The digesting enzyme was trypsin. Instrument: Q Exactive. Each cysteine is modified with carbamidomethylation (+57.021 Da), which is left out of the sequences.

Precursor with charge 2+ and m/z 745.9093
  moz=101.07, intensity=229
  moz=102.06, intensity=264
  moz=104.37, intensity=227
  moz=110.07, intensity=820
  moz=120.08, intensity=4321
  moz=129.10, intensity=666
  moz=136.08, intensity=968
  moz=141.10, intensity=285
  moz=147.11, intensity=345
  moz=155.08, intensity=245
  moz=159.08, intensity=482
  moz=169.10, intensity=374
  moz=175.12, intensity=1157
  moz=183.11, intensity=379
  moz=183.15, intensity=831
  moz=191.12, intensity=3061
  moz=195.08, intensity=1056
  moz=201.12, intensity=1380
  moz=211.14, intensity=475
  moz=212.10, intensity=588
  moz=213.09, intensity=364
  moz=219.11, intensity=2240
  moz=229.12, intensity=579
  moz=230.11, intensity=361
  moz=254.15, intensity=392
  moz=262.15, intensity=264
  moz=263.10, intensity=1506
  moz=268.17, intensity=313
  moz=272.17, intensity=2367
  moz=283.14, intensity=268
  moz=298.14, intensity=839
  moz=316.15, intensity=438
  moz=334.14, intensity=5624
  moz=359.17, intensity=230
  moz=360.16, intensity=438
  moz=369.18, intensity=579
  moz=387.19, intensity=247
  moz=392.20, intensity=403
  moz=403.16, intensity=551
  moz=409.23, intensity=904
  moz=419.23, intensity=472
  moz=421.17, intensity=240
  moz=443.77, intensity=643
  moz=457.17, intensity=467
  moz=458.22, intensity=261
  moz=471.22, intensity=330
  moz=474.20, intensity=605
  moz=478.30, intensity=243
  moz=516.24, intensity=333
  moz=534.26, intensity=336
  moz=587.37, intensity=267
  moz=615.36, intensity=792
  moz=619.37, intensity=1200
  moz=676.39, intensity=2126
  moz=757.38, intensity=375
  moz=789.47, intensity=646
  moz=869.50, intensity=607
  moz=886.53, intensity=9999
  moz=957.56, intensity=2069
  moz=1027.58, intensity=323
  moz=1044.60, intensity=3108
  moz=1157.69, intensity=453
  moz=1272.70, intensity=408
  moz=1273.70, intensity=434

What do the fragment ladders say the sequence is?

Precursor: m/z 745.9093; charge: 2+; neutral mass: 1489.804 Da.

y series | from C-terminus | start H2O + H+ (19.018):
y1 175.12: +156.10 = R
y2 272.17: +97.05 = P
y3 409.23: +137.06 = H
y5 619.37: +210.14 = a gap consistent with L/I + P
y6 676.39: +57.02 = G
y7 789.47: +113.08 = L/I
y8 886.53: +97.06 = P
y9 957.56: +71.03 = A
y10 1044.60: +87.04 = S
y11 1157.69: +113.09 = L/I
y12 1272.70: +115.01 = D
Mass difference, last y ion to MH+: 218.11 = a gap consistent with A + F

b series (read from the N-terminus; start 1.007, a proton):
b2 219.11: +218.10 = a gap consistent with A + F
b3 334.14: +115.03 = D
b5 534.26: +200.12 = a gap consistent with L/I + S, or T + V

So far the sequence reads <218.10>DLSAPLG<210.14>HPR, with masses in place of the unread parts. L = Leu or Ile.

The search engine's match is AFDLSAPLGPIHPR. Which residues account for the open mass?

The gap of 218.10 is AF, calculated 218.106.
The gap of 210.14 is PI, calculated 210.137.
Total: 1489.804 Da calculated, 1489.804 Da from the precursor.

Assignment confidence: confident, 99%
Annotation: 175.12 (y1 +R), 272.17 (y2 +P), 409.23 (y3 +H), 619.37 (y5 +PI), 676.39 (y6 +G), 789.47 (y7 +L), 886.53 (y8 +P), 443.77 (y8^2+), 957.56 (y9 +A), 1044.60 (y10 +S), 1157.69 (y11 +L), 1272.70 (y12 +D), 219.11 (b2 +AF), 334.14 (b3 +D), 534.26 (b5 +LS), 392.20 (y3-NH3), 869.50 (y8-NH3), 1027.58 (y10-NH3), 516.24 (b5-H2O), 191.12 (a2), 141.10 (int(AP-CO)), 155.08 (int(GP)), 159.08 (int(SA)), 169.10 (int(AP)), 183.11 (int(LS-H2O)), 183.15 (int(PL-CO)), 201.12 (int(LS)), 211.14 (int(PL)), 229.12 (int(DL)), 263.10 (int(FD)), 268.17 (int(PLG)), 298.14 (int(DLS-H2O)), 316.15 (int(DLS)), 387.19 (int(DLSA)), 478.30 (int(PLGPI)), 615.36 (int(PLGPIH)), 110.07 (Imm-H), 120.08 (Imm-F), 1273.70 (y12 13C)